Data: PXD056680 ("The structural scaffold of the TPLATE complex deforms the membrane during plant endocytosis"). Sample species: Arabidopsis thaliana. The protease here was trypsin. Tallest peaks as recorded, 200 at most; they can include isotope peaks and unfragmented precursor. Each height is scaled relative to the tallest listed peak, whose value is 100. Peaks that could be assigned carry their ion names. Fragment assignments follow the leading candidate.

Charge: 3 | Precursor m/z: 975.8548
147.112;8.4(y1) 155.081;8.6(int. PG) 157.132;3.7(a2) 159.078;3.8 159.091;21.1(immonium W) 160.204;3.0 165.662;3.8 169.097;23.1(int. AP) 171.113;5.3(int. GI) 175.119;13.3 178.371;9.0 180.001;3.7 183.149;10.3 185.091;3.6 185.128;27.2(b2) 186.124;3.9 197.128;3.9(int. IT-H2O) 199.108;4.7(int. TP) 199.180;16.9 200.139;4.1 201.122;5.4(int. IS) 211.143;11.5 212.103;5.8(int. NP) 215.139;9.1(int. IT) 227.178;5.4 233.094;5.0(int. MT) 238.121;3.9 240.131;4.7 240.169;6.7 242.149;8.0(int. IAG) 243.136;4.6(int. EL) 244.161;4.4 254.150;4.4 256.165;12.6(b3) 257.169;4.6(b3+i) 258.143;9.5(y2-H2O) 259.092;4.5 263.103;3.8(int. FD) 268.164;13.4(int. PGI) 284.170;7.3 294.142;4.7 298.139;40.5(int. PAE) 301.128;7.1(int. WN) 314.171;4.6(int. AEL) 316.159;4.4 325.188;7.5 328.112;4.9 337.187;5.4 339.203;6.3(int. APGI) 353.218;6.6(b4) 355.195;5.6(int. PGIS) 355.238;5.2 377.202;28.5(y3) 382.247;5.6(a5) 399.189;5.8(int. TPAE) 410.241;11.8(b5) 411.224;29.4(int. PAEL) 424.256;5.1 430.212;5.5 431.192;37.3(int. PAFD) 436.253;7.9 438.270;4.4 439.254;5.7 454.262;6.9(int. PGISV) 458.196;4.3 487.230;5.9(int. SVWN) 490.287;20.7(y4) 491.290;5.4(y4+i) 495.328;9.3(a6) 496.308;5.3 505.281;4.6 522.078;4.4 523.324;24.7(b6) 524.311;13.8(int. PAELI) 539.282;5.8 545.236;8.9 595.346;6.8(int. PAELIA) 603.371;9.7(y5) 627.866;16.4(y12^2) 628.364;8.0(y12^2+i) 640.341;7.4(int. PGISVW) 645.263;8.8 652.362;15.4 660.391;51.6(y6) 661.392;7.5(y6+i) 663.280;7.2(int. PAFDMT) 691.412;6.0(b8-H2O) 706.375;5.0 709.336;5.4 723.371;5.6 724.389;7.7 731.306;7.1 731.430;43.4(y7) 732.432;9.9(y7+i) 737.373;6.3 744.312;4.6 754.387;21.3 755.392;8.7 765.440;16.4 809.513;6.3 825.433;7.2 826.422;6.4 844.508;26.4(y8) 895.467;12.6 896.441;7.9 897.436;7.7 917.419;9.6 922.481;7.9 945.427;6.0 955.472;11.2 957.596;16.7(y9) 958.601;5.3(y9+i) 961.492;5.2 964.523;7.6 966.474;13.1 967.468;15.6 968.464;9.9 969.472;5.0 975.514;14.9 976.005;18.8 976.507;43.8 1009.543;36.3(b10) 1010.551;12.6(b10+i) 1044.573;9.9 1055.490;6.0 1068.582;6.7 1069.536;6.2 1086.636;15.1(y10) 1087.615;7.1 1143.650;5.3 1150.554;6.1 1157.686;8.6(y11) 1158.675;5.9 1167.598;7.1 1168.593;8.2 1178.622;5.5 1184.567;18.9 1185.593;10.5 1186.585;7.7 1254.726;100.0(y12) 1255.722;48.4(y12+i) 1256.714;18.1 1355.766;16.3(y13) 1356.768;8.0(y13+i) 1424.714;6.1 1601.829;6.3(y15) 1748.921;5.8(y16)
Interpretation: IAAPGISVWNPAFDMTPAELIAGIITEK - almost certain
Cleavages seen: 20 of 27